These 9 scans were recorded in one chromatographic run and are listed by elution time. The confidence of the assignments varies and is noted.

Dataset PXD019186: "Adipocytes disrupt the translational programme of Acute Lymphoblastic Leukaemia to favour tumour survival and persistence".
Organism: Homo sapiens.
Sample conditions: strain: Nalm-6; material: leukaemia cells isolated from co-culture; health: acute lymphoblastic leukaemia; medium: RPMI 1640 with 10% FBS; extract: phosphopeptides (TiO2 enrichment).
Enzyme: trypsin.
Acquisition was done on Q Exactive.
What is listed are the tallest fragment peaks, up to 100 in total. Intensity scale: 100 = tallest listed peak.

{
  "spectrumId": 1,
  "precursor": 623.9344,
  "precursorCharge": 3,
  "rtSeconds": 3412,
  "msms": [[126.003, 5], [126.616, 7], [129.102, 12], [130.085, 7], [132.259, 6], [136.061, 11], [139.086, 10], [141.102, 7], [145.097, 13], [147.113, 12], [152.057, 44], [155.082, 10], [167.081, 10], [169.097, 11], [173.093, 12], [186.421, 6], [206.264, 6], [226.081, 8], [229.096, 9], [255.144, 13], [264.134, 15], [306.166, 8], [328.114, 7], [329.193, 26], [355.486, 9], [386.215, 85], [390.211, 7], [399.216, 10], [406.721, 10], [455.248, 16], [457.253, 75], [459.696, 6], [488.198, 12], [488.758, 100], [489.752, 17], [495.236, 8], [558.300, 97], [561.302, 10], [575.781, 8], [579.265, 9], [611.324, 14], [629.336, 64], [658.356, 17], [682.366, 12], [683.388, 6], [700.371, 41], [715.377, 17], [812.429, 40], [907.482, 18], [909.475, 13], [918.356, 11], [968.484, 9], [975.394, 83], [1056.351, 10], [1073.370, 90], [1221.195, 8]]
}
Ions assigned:
  329.193 y3
  386.215 y4
  457.253 y5
  558.300 y6
  629.336 y7
  700.371 y8
  399.216 y9^2
  968.484 y12
  226.081 b2
  1073.370 b11
  255.144 y2-NH3
  611.324 y7-H2O
  306.166 y7-H2O^2
  682.366 y8-H2O
  390.211 y9-H2O^2
  918.356 b10-H3PO4
  459.696 b10-H3PO4^2
  975.394 b11-H3PO4
  1056.351 b11-NH3
  488.198 b11-H3PO4^2
  141.102 int PA-CO
  145.097 int AT-CO
  155.082 int GP
  169.097 int PA
  173.093 int AT
What it could be:
1. [Gln->pyro-Glu]-QNSGDS[Phospho]HLGGGPAATAGGPR (confidence 0.55)
2. [Gln->pyro-Glu]-QNS[Phospho]GDSHLGGGPAATAGGPR (confidence 0.45)

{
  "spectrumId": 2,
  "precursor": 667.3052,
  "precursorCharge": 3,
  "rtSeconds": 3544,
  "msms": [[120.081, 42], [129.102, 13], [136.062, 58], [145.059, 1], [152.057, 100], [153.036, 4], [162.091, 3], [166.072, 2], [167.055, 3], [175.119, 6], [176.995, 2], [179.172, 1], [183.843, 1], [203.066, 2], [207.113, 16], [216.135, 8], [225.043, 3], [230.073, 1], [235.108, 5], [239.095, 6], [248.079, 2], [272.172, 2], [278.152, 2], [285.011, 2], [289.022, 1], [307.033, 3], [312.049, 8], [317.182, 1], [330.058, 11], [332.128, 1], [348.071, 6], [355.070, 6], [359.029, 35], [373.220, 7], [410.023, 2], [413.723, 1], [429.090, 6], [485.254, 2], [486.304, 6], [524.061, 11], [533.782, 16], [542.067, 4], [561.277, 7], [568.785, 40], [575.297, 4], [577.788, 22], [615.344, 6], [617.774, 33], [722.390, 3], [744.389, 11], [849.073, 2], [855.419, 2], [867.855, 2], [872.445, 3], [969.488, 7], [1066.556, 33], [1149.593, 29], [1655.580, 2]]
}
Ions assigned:
  175.119 y1
  373.220 y3
  486.304 y4
  615.344 y5
  744.389 y6
  872.445 y7
  485.254 y8^2
  1066.556 y9
  533.782 y9^2
  235.108 b2
  855.419 y7-NH3
  1149.593 y10-H3PO4
  575.297 y10-H3PO4^2
  332.128 b3-H2O
  207.113 a2
  317.182 int TSK
  120.081 imm F
What it could be:
1. FSDSTSKT[Phospho]PPQEELPTR (confidence 0.95)
Monoisotopic mass: 1998.8936 Da

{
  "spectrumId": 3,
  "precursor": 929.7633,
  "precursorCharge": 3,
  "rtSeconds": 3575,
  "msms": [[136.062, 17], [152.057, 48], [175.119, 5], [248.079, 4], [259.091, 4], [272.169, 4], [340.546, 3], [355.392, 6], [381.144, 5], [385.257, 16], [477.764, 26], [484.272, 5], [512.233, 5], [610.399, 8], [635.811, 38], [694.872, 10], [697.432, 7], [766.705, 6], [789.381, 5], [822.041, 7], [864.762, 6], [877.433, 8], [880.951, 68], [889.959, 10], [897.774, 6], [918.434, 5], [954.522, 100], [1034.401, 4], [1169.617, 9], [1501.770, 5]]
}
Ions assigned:
  175.119 y1
  385.257 y3
  610.399 y5
  697.432 y6
  954.522 y8
  477.764 y8^2
  1169.617 y10
  877.433 y16^2
  259.091 b2
  1034.401 b9
  512.233 b5-H2O
What it could be:
1. EEASLLSHS[Phospho]PGTSNQSQPC[Carbamidomethyl]SPKPIR (confidence 0.45)
2. EEAS[Phospho]LLSHSPGTSNQSQPC[Carbamidomethyl]SPKPIR (confidence 0.25)
3. EEASLLS[Phospho]HSPGTSNQSQPC[Carbamidomethyl]SPKPIR (confidence 0.15)

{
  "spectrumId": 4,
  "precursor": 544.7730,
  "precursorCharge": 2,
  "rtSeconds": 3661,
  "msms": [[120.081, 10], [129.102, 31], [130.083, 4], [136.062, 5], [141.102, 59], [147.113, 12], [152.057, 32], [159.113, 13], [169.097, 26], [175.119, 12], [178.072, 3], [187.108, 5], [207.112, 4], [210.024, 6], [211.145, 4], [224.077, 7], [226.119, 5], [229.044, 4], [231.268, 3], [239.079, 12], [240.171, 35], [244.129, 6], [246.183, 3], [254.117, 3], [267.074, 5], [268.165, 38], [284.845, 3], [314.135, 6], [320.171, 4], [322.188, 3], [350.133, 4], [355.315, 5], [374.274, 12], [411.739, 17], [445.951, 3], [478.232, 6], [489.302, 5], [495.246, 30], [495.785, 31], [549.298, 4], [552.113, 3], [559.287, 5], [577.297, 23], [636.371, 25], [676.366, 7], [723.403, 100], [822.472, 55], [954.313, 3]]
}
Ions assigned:
  147.113 y1
  246.183 y2
  374.274 y3
  489.302 y4
  636.371 y5
  723.403 y6
  822.472 y7
  411.739 y7^2
  267.074 b2
  129.102 y1-H2O
  169.097 b2-H3PO4
  268.165 b3-H3PO4
  239.079 a2
  495.785 parent-H3PO4^2
  159.113 int VS-CO
  187.108 int VS
  244.129 int DK
  350.133 int SFD
  478.232 int SFDK
  120.081 imm F
What it could be:
1. S[Phospho]VVSFDKVK (confidence 0.99)
Monoisotopic mass: 1087.5315 Da

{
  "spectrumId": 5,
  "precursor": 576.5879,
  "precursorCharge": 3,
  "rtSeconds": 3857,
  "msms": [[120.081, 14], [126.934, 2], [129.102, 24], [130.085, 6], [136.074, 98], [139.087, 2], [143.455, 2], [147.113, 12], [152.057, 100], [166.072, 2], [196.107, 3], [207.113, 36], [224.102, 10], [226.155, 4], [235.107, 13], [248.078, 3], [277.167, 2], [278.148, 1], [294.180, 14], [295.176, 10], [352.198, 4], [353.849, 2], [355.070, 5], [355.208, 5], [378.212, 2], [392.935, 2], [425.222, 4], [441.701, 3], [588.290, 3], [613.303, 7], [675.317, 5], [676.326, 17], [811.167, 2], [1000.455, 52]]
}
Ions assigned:
  147.113 y1
  294.180 y2
  425.222 y3
  588.290 y4
  675.317 y5
  1000.455 y8
  613.303 y10^2
  235.107 b2
  129.102 y1-H2O
  130.085 y1-NH3
  207.113 a2
  226.155 int PK
  120.081 imm F
  136.074 imm Y
What it could be:
1. YATS[Phospho]PKPNNSYMFK (confidence 0.85)
2. YAT[Phospho]SPKPNNSYMFK (confidence 0.15)
Monoisotopic mass: 1726.7426 Da

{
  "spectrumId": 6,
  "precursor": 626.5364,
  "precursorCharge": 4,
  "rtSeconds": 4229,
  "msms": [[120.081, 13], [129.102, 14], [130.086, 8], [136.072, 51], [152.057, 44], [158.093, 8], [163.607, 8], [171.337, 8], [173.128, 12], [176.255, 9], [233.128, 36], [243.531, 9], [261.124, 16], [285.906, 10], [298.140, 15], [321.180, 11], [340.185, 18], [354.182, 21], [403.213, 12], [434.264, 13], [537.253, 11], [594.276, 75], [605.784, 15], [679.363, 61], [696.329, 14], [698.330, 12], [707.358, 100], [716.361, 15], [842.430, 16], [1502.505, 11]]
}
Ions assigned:
  321.180 y3
  434.264 y4
  842.430 y8
  537.253 b4
  594.276 b5
  707.358 b6
  354.182 b6^2
  129.102 y1-H2O
  130.086 y1-NH3
  605.784 y12-H3PO4^2
  679.363 a6
  233.128 int PY-CO
  261.124 int PY
What it could be:
1. RHQDGLPYIDDS[Phospho]PSSSPHLSSK (confidence 0.55)
2. RHQDGLPYIDDSPS[Phospho]SSPHLSSK (confidence 0.15)
3. RHQDGLPYIDDSPSSS[Phospho]PHLSSK (confidence 0.15)

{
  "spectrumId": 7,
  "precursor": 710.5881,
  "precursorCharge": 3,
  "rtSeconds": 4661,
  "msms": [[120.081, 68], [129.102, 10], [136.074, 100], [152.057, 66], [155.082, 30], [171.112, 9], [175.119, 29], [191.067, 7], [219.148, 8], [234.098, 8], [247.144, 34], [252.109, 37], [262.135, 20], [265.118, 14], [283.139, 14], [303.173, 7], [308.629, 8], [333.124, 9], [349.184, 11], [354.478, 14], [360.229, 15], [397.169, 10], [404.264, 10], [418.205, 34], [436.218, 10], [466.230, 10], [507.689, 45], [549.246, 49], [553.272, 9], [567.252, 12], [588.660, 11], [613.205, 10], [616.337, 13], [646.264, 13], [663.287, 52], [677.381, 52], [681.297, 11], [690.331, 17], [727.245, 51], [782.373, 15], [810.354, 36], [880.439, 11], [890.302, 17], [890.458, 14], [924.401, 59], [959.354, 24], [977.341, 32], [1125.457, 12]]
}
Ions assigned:
  175.119 y1
  349.184 y3
  252.109 b3
  613.205 b6
  727.245 b8
  890.302 b9
  977.341 b10
  418.205 y4-H3PO4
  549.246 y5-H3PO4
  663.287 y6-H3PO4
  810.354 y7-H3PO4
  924.401 y8-H3PO4
  234.098 b3-H2O
  333.124 int SMN
  120.081 imm F
  136.074 imm Y
What it could be:
1. GGHMDDGGYSMNFNMS[Phospho]SSR (confidence 0.80)
2. GGHMDDGGYSMNFNMSS[Phospho]SR (confidence 0.10)
3. GGHMDDGGYSMNFNMSSS[Phospho]R (confidence 0.05)

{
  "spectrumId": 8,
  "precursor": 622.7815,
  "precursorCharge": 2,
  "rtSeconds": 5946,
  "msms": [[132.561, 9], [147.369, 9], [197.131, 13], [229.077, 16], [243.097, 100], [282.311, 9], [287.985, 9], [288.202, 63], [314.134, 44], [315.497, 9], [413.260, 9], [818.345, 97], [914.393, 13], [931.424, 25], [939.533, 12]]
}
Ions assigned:
  288.202 y2
  818.345 y6
  931.424 y7
  243.097 b2
  314.134 b3
  914.393 y7-NH3
What it could be:
1. [Acetyl]-AEAITY[Phospho]ADLR (confidence 0.85)
Monoisotopic mass: 1243.5486 Da

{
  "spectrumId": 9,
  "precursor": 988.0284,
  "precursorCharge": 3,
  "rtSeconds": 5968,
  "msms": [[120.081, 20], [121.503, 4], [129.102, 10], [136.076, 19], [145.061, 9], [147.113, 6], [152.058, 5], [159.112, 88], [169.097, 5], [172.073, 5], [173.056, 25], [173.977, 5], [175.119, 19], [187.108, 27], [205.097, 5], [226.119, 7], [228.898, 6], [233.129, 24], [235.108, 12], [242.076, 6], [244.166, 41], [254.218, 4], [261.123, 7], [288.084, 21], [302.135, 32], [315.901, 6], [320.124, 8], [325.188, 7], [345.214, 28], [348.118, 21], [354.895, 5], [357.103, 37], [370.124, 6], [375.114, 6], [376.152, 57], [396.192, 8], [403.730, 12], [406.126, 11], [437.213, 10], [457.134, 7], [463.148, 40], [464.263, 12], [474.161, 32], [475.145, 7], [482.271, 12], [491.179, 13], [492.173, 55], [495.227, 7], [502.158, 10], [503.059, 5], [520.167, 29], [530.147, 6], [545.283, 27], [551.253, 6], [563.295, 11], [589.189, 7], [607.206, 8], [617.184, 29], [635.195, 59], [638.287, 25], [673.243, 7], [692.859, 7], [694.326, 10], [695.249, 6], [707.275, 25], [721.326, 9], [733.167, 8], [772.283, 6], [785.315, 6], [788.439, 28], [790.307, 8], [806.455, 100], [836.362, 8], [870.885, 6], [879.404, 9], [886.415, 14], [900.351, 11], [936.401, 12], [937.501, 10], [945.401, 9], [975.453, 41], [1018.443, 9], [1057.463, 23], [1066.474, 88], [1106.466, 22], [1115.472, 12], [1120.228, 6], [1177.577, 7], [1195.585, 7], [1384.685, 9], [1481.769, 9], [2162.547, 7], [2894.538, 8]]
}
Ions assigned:
  147.113 y1
  244.166 y2
  345.214 y3
  482.271 y4
  806.455 y7
  403.730 y7^2
  937.501 y8
  1195.585 y10
  1115.472 y18^2
  173.056 b2
  288.084 b3
  733.167 b6
  129.102 y1-H2O
  464.263 y4-H2O
  233.129 y4-NH3^2
  788.439 y7-H2O
  1177.577 y10-H2O
  936.401 y16-H3PO4^2
  1066.474 y18-H3PO4^2
  1106.466 y18-H2O^2
  357.103 b4-H3PO4
  520.167 b5-H3PO4
  635.195 b6-H3PO4
  145.061 a2
  226.119 int PQ
  261.123 int PY
  325.188 int PQV
  376.152 int YDP
  491.179 int DPYD
  563.295 int PQVHT
  120.081 imm F
  136.076 imm Y
What it could be:
1. DGDS[Phospho]YDPYDFS[Phospho]DTEEEMPQVHTPK (confidence 0.70)
2. DGDS[Phospho]YDPYDFSDT[Phospho]EEEMPQVHTPK (confidence 0.20)